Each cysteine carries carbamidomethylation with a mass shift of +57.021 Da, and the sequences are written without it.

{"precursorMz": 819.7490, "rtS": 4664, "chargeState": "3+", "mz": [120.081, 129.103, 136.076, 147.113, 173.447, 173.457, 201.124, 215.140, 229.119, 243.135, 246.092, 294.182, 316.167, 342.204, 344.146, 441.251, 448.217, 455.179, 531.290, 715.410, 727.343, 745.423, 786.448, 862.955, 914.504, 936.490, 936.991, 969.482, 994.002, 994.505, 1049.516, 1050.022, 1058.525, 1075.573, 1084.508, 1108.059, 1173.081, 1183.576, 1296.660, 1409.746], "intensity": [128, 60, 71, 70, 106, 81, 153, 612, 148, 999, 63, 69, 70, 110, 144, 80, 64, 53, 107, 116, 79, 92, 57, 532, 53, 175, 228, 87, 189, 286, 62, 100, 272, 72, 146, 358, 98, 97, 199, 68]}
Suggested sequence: IEVEDFPAFILVDNKGNDFFK
ID confidence: 99%
Calculated mass: 2456.2264 Da
Explained intensity: 84%
Neutral mass: 2456.225 Da
Matched peaks: 120.081 Imm-F | 129.103 y1-H2O | 147.113 y1 | 201.124 internal-EV-CO | 215.140 a2 | 229.119 internal-EV | 243.135 b2 | 294.182 y2 | 316.167 internal-FPA | 342.204 b3 | 344.146 internal-VED | 441.251 y3 | 727.343 y6 | 862.955 y15^2 | 936.490 y16^2 | 936.991 y16^2 13C | 969.482 y8 | 994.002 y17^2 | 994.505 y17^2 13C | 1049.516 y18-H2O^2 | 1050.022 y18-H2O^2 13C | 1058.525 y18^2 | 1084.508 y9 | 1108.059 y19^2 | 1183.576 y10 | 1296.660 y11 | 1409.746 y12

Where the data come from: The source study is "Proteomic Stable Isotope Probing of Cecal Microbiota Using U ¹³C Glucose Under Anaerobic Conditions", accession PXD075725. Sample details: organism: mouse cecal microbiota; treatment: 100% U-13C glucose labelling; medium: deoxygenated M9 medium with 0.3 g/L sodium thioglycolate; setting: anaerobic incubation. The enzyme used for digestion was trypsin. Acquisition details: instrument Orbitrap Fusion Lumos, fragmentation HCD.